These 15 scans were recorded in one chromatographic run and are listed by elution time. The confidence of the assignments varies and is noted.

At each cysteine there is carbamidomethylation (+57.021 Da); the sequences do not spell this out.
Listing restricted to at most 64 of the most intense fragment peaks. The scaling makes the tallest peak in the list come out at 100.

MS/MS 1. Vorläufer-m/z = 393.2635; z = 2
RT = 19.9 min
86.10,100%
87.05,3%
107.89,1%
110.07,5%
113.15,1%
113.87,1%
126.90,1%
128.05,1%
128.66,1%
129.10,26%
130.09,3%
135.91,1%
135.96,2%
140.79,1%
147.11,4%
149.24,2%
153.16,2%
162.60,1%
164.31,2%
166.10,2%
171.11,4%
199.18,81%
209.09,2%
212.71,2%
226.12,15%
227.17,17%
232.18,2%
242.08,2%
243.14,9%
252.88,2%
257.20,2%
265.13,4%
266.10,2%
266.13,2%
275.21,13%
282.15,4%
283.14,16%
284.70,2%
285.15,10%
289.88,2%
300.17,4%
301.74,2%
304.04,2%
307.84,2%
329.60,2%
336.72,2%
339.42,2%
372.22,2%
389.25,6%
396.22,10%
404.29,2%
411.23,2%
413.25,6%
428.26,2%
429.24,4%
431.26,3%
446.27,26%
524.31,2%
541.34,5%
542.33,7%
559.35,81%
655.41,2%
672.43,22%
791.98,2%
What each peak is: y1 +K = 147.11 | y2 +K = 275.21 | y3 +N = 389.25 | y4 +G = 446.27 | y5 +L = 559.35 | y6 +I = 672.43 | y6²⁺ = 336.72 | b2 +II = 227.17 | y1-H2O = 129.10 | y1-NH3 = 130.09 | y2-H2O = 257.20 | y3-NH3 = 372.22 | y4-H2O = 428.26 | y4-NH3 = 429.24 | y5-NH3 = 542.33 | y6-NH3 = 655.41 | a2 = 199.18 | internal LG = 171.11 | internal NK = 243.14 | internal LGN = 285.15 | internal GNK = 300.17 | internal LGNK = 413.25 | imm(L/I) = 86.10 | imm(N) = 87.05
What it could be:
* IILGNKK [98%]
Formula: C36H68N10O9
Calculated mass: 784.5171 Da
Bonds covered: 6 of 6

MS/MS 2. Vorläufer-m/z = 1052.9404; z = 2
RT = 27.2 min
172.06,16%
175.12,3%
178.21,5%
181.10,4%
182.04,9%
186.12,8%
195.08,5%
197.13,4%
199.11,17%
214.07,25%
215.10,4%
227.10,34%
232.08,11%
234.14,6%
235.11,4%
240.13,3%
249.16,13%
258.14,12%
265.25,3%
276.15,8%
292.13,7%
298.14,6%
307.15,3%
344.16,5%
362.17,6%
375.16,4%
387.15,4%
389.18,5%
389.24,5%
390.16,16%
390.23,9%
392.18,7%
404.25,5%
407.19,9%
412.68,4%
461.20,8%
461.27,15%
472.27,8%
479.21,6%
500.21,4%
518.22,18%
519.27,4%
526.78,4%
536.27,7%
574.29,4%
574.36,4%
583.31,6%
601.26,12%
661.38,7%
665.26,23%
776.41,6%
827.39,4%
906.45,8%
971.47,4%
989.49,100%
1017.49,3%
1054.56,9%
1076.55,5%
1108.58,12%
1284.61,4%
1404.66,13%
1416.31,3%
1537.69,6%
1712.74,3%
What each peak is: none made
What it could be: unknown

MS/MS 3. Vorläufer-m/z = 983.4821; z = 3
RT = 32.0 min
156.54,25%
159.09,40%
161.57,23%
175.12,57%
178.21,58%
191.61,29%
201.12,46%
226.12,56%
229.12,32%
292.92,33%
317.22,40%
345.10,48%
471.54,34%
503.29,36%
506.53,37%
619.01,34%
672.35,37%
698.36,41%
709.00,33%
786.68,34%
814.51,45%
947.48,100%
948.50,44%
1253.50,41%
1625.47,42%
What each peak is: none made
What it could be: not identified

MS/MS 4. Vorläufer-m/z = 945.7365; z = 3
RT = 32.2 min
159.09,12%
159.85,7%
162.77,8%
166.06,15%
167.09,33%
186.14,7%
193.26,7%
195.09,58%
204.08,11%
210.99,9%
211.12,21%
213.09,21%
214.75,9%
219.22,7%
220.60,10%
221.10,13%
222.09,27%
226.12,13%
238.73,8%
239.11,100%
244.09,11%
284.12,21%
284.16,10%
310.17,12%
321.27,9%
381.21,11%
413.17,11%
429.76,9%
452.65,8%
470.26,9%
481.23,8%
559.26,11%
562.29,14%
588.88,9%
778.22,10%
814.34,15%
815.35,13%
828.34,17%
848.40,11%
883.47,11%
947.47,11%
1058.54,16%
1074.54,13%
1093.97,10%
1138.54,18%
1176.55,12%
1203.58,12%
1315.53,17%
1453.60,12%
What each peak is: y2 +YK = 310.17 | y3 +A = 381.21 | y7 = 814.34 | y12 = 1315.53 | b2 +TH = 239.11 | b2-H2O = 221.10 | a2 = 211.12 | internal PDA = 284.12 | internal PDAE = 413.17
What it could be:
* THPDAESAAADAVFHGTDIDCGTDAYK [60%]
* something else [40%]

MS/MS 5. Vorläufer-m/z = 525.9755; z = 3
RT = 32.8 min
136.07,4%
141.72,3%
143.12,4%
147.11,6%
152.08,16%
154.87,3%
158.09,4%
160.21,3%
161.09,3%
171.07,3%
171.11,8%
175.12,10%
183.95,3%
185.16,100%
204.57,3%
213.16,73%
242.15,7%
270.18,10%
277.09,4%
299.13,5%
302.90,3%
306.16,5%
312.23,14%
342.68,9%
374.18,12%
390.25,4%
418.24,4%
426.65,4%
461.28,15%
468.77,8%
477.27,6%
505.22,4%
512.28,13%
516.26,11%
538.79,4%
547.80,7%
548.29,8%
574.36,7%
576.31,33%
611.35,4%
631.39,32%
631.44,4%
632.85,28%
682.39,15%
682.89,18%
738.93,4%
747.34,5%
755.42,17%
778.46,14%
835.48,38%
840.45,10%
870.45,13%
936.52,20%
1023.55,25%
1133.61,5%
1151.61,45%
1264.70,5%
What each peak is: none made
What it could be: unknown

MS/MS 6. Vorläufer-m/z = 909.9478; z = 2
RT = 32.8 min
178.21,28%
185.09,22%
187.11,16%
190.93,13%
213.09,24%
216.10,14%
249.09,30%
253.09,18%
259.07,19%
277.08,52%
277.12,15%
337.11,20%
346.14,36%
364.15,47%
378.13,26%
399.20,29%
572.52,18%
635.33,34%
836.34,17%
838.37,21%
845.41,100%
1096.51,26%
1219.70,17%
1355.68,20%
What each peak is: none made
What it could be: none found

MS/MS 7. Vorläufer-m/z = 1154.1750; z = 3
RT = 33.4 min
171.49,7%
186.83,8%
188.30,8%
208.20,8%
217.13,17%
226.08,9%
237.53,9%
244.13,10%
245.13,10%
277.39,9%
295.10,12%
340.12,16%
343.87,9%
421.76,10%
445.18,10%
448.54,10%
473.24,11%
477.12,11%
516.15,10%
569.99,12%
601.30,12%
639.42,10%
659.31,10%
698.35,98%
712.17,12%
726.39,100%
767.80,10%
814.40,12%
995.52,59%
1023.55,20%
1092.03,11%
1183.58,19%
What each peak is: none made
What it could be: unknown

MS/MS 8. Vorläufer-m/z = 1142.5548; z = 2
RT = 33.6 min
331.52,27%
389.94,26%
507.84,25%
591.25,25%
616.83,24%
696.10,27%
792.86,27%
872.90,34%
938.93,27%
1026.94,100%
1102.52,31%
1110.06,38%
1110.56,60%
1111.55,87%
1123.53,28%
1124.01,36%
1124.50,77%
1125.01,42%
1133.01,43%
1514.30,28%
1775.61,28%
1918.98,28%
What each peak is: none made
What it could be: unidentified

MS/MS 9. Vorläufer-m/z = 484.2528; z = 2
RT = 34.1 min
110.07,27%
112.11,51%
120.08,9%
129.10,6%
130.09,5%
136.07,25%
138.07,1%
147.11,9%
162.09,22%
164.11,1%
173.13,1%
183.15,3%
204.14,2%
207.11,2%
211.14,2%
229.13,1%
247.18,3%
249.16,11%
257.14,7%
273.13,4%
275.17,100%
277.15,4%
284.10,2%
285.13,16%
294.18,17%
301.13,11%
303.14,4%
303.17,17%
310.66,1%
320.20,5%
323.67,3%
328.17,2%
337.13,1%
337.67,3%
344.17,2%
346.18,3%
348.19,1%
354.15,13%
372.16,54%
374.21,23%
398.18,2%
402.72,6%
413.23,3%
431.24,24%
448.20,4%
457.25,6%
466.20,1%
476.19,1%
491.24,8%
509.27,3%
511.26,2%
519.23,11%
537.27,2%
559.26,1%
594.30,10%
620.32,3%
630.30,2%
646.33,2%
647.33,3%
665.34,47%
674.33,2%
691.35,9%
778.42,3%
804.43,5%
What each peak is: none made
What it could be: no confident match

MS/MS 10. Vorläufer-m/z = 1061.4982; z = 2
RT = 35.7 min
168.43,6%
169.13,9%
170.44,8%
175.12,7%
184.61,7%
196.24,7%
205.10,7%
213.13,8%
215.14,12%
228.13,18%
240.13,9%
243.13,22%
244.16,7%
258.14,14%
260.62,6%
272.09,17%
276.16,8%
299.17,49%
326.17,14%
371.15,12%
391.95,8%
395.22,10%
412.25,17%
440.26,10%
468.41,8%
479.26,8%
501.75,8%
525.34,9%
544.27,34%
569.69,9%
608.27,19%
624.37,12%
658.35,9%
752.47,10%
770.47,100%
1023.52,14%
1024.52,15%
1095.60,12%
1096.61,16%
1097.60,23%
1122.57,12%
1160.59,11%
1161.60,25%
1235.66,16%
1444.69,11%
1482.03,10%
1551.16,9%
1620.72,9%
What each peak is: none made
What it could be: not identified

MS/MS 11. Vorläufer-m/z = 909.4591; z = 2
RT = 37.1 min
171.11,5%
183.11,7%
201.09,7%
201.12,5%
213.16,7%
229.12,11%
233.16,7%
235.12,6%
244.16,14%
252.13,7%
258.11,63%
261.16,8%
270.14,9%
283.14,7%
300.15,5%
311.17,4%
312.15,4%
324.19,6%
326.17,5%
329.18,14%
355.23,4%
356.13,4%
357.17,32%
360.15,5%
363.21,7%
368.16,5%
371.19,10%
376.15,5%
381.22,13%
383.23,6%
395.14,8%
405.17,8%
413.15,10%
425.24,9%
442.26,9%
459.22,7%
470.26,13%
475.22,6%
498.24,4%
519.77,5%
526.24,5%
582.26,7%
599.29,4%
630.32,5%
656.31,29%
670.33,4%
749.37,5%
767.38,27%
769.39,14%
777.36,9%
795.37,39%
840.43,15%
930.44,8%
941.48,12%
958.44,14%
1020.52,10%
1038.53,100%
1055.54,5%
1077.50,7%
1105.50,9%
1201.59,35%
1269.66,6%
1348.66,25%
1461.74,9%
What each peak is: none made
What it could be: no peptide assigned

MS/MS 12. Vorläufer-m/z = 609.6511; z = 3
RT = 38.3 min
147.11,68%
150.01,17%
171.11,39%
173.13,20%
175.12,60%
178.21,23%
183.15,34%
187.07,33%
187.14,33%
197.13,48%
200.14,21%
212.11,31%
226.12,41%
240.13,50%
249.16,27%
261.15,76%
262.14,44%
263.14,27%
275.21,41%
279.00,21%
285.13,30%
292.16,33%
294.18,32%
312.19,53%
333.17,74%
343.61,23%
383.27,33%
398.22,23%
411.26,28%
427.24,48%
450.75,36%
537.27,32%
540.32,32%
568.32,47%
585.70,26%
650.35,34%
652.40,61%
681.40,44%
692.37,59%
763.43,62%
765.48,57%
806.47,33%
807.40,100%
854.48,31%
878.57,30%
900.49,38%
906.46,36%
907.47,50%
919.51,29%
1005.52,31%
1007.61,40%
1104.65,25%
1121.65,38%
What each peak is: y1 +K = 147.11 | y2 +K = 275.21 | y5 +TLY = 652.40 | y6 +I = 765.48 | y7 +I = 878.57 | y8 +E = 1007.61 | y9 +N = 1121.65 | b2 +EG = 187.07
What it could be:
* EGVDGFTNEIITLYKK [98%]
Formula: C83H131N19O27
Calculated mass: 1825.9462 Da
Bonds covered: 8 of 15

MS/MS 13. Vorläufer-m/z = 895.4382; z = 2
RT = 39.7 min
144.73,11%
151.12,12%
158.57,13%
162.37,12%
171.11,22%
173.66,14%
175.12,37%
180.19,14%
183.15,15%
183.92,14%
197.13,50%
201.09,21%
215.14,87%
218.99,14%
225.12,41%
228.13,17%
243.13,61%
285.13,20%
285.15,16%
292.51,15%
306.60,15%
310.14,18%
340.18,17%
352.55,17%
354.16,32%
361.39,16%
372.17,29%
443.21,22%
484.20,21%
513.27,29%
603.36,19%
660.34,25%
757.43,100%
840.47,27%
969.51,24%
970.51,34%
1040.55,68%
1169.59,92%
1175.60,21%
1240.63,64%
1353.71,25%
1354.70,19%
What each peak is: none made
What it could be: unassigned

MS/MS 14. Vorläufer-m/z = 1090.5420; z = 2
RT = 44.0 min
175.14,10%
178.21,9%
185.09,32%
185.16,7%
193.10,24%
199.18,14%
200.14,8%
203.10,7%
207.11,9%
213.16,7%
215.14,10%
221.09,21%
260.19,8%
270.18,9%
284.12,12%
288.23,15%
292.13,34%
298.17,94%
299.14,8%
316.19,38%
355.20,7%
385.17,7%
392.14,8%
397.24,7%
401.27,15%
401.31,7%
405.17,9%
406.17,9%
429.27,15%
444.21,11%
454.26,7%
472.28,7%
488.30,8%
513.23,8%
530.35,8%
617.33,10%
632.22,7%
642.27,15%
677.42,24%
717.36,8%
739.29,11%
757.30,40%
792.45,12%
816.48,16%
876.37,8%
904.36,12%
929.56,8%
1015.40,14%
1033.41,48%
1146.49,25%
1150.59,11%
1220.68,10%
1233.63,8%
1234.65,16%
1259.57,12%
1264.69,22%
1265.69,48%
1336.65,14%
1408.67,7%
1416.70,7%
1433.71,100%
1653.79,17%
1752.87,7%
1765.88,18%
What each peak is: y2 +LK = 260.19 | y4 +DI = 488.30 | y7 +TNI = 816.48 | y8 +I = 929.56 | y10 +YQ = 1220.68 | b2 +GY = 221.09 | b3 +A = 292.13 | a2 = 193.10
What it could be:
* GYAYYDLNYQITNIDILK [85%]
* something else [15%]
Formula: C102H150N22O31
Calculated mass: 2179.0837 Da
Bonds covered: 7 of 17

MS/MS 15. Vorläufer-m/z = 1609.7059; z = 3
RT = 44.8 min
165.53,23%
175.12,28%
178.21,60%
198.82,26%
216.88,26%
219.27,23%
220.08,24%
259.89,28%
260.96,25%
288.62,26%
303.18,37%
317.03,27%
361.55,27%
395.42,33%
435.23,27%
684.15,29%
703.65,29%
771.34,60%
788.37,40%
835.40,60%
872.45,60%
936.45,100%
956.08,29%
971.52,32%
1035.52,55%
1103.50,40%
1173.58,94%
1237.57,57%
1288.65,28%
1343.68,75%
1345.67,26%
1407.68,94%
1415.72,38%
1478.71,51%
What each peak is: none made
What it could be: none found

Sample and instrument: Sample source (organism): Flavobacterium johnsoniae UW101. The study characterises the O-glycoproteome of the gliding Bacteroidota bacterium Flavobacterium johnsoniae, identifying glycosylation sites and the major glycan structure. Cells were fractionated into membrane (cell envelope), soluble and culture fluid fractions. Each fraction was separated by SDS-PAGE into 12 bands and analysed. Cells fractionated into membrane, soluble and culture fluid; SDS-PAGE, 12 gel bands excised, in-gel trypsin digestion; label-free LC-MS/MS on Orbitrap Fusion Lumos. Conditions of this sample: strain: UW101; material: soluble fraction; extract: SDS-PAGE gel bands, trypsin digest. Digested with trypsin. For these measurements the instrument was Orbitrap Fusion Lumos.